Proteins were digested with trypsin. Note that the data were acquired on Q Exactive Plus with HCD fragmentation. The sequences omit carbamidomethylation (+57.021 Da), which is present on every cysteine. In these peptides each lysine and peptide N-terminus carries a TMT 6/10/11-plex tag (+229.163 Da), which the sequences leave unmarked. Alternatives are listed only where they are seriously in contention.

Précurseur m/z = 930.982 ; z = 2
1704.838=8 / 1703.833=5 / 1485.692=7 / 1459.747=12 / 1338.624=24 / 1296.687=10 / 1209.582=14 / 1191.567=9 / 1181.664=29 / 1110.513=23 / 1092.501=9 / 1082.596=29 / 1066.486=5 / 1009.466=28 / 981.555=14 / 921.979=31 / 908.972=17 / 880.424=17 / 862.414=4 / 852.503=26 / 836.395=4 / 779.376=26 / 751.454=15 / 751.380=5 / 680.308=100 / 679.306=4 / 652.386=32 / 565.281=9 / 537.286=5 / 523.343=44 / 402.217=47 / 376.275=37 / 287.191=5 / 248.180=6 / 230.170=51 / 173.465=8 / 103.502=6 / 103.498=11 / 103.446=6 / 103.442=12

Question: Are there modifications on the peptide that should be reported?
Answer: No, there is none to report.

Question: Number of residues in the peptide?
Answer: A total of 12 residues.

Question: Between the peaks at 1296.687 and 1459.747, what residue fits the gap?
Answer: The observed gap, 163.060, agrees with the residue mass of tyrosine (Y), 163.063.

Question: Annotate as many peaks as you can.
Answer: 376.275 is y1 +K, 523.343 is y2 +F, 652.386 is y3 +E, 751.454 is y4 +V, 852.503 is y5 +T, 1082.596 is y7 +TE, 1181.664 is y8 +V, 1296.687 is y9 +D, 1459.747 is y10 +Y, 287.191 is b1 +G, 402.217 is b2 +D, 565.281 is b3 +Y, 680.308 is b4 +D, 779.376 is b5 +V, 880.424 is b6 +T, 1009.466 is b7 +E, 1110.513 is b8 +T, 1209.582 is b9 +V, 1338.624 is b10 +E, 1485.692 is b11 +F, 862.414 is b6-H2O, 1092.501 is b8-H2O, 1191.567 is b9-H2O, 537.286 is a3, 751.380 is a5, 921.979 is prec-H2O(2+), 230.170 is intact tag

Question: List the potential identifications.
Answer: GDYDVTETVEFK, 0.99